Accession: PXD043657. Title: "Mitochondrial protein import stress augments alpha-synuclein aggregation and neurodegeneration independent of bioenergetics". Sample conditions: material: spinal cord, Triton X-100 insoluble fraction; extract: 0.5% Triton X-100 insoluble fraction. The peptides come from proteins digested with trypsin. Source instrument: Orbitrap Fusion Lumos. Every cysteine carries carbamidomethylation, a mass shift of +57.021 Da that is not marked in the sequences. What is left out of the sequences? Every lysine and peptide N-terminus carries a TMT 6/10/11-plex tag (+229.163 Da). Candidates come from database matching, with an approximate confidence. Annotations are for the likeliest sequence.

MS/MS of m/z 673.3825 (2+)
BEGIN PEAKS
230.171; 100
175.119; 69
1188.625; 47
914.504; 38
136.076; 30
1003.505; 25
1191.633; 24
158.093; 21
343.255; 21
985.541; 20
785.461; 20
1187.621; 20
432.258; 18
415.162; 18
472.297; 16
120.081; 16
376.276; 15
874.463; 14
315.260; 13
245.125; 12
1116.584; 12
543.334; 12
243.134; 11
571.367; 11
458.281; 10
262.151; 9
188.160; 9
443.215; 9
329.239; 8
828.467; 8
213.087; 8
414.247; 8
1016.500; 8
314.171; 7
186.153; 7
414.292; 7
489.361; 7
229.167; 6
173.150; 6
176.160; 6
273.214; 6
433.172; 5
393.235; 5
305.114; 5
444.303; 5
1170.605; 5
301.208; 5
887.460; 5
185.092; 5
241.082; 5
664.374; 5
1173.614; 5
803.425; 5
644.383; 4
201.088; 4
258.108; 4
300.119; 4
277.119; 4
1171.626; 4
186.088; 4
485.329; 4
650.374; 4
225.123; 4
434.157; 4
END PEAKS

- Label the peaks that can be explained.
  [(175.12, "y_1 +R"), (262.15, "y_2 +S"), (432.26, "y_4 +AV"), (803.43, "y_7 +ELE"), (874.46, "y_8 +A"), (1003.51, "y_9 +E"), (343.26, "b_1 +L"), (472.30, "b_2 +E"), (543.33, "b_3 +A"), (785.46, "b_5 +EL"), (914.50, "b_6 +E"), (985.54, "b_7 +A"), (158.09, "y_1-NH3"), (245.13, "y_2-NH3"), (414.25, "y_4-H2O"), (315.26, "a_1"), (444.30, "a_2"), (664.37, "precursor-H2O++"), (201.09, "int. EA"), (225.12, "int. EL-H2O"), (243.13, "int. EL"), (314.17, "int. AEL"), (443.22, "int. EAEL"), (230.17, "tag ion")]

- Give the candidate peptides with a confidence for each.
  LEAELEAVSR
Confidence: 99%

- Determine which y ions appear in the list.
  y1, y2, y4, y7, y8 and y9.